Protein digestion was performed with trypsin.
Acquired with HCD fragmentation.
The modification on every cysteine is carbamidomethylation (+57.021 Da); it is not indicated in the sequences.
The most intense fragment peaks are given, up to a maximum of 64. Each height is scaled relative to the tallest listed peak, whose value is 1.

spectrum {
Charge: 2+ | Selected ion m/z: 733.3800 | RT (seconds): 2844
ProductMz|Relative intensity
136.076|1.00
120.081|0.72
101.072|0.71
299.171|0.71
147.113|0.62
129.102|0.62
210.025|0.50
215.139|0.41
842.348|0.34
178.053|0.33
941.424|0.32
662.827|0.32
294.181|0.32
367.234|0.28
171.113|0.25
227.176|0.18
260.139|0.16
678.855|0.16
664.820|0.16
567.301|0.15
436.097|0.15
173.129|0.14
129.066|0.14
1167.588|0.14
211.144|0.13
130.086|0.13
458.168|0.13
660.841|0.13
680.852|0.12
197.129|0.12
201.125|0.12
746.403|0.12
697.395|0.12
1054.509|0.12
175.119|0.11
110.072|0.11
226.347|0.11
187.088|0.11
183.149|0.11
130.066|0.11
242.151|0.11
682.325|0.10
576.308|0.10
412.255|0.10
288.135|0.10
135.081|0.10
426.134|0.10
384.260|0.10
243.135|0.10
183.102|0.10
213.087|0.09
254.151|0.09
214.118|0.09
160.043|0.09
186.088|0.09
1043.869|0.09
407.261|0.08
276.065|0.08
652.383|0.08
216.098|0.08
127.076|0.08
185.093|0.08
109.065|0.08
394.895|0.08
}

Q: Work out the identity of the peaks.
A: 101.072 (immonium Q) | 120.081 (immonium F) | 129.102 (y1-H2O) | 130.086 (y1-NH3) | 147.113 (y1) | 171.113 (b2) | 294.181 (y2) | 299.171 (b3) | 384.260 (a4) | 407.261 (y3) | 412.255 (b4) | 436.097 (CN(+0.98)C internal) | 567.301 (y4) | 682.325 (y5) | 842.348 (y6) | 941.424 (y7) | 1054.509 (y8) | 1167.588 (y9)

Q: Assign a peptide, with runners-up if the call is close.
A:
#1 IGQLLVCN(+0.98)CIFK: confident

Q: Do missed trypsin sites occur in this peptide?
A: No missed sites.